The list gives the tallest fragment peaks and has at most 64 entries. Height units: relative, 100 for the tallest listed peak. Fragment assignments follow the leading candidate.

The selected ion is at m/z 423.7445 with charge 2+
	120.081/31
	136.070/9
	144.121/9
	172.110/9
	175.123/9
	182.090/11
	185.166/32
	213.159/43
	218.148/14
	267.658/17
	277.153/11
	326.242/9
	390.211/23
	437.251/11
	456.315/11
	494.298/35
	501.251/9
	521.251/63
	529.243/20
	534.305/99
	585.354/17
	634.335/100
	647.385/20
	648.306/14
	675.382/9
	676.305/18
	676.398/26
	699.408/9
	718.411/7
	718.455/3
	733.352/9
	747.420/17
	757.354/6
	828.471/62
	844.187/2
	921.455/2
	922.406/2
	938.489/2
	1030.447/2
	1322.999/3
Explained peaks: y4 = 390.211, y5 +M = 521.251, y6 +I = 634.335, y7 +L = 747.420, b2 +VL = 213.159, b3 +I = 326.242, a2 = 185.166
Best hit: VLIMGGTR (highly likely)
Chemical formula: C36H67N11O10S
Monoisotopic mass: 845.4793 Da
Explained intensity: 36%

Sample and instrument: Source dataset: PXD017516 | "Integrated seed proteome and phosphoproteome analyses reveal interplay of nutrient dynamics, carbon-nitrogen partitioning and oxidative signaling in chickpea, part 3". Source species: Cicer arietinum. Proteins were proteolysed with trypsin. Data acquired on TripleTOF 6600.